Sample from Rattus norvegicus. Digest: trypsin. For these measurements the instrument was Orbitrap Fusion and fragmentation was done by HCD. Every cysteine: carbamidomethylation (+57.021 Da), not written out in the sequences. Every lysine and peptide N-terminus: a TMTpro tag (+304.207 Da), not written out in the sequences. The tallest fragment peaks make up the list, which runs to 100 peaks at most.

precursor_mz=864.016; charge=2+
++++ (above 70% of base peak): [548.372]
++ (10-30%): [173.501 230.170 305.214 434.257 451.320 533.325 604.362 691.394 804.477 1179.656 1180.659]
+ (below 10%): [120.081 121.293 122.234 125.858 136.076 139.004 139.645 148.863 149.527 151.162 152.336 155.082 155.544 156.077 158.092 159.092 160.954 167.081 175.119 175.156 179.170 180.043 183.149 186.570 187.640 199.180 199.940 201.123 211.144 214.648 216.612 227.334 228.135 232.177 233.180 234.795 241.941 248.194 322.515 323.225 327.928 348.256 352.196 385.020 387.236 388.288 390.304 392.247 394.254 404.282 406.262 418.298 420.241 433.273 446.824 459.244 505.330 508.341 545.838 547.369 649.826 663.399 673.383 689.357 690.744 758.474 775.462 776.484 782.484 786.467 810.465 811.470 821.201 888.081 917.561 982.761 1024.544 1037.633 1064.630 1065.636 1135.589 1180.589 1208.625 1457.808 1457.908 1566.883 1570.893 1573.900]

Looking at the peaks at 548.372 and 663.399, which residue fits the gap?
The difference is 115.027, which corresponds to aspartate (D), residue mass 115.027.

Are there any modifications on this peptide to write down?
No, nothing to report.

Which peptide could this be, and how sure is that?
{"EVASLLFDPK": "99%"}

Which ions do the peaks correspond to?
120.081 is imm. F; 201.123 is internal SL; 305.214 is cleaved tag; 406.262 is a1; 434.257 is b1; 451.320 is y1; 505.330 is a2; 533.325 is b2; 548.372 is y2; 604.362 is b3; 663.399 is y3; 673.383 is b4-H2O; 691.394 is b4; 776.484 is a5; 786.467 is b5-H2O; 804.477 is b5; 810.465 is y4; 917.561 is b6; 1064.630 is b7; 1065.636 is b7 iso1; 1179.656 is b8

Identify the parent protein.
HEAT repeat-containing protein 1 (Heatr1, M0R3U0), residues 25 to 34.

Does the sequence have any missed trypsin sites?
No missed sites.

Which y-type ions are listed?
y1, y2, y3 and y4.